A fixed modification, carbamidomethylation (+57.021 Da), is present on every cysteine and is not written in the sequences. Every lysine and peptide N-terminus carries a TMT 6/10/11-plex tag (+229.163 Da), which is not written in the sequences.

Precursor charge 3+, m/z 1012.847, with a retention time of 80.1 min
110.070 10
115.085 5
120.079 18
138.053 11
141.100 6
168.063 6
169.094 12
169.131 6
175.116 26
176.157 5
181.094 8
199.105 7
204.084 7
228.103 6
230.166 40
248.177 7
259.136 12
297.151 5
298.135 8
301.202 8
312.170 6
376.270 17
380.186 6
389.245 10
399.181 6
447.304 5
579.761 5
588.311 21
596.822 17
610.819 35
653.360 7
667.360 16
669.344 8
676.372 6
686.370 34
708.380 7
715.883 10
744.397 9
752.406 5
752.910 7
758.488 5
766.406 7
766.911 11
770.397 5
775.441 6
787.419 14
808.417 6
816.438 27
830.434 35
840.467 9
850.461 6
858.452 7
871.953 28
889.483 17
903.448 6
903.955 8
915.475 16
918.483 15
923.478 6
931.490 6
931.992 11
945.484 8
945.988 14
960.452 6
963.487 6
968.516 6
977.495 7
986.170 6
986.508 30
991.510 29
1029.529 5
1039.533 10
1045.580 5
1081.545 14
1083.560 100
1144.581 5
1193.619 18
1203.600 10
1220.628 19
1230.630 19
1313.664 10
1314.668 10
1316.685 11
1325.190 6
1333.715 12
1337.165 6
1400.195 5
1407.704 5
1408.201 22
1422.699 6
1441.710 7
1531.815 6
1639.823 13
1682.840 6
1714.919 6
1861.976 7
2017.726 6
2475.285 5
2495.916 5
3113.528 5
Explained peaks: 175.116 y1 +R, 389.245 y3 +IT, 686.370 y6 +PAE, 787.419 y7 +T, 858.452 y8 +A, 915.475 y9 +G, 986.508 y10 +A, 1083.560 y11 +P, 1230.630 y12 +F, 301.202 b1 +A, 588.311 b4 +GTE, 1220.628 b9, 610.819 b9++, 1333.715 b10 +L, 667.360 b10++, 715.883 b11++ +P, 1531.815 b12 +T, 766.406 b12++, 830.434 b13++ +Q, 903.955 b14++ +M(+15.99), 977.495 b15++ +F, 259.136 y2-NH3, 669.344 y6-NH3, 770.397 y7-NH3, 1313.664 y13-CH4SO, 1639.823 y16-CH4SO, 840.467 b6-NH3, 1203.600 b9-NH3, 1316.685 b10-NH3, 1422.699 b25-H2O++, 991.510 prec-CH4SO+++, 141.100 int. PA-CO, 169.094 int. PA, 181.094 int. PT-H2O, 199.105 int. PT, 297.151 int. PAGA, 298.135 int. PAE, 399.181 int. TPAE, 120.079 Imm-F, 230.166 tag ion, 766.911 b12++ isotope, 1314.668 y13-CH4SO isotope
Putative peptide: AGTEIRFSELPTQM(+15.99)FPAGATPAEITR
P(correct): 99%
Alternative assignments: none
PTMs: oxidation on M14 | Elemental formula: C131[13C]4H215N34[15N]O42S | Explained intensity: 58% | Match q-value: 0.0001 | Taxon: Mus musculus | Precursor neutral mass: 3035.519 Da | Residues whose order the peaks leave open: G2-E4, I5-E9, P21-E23, I24-T25

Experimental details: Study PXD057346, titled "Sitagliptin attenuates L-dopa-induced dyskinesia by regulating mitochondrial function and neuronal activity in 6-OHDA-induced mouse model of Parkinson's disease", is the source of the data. Source organism: Mus musculus. Digestion was done with trypsin. How were the spectra acquired? On Orbitrap Exploris 240, using HCD.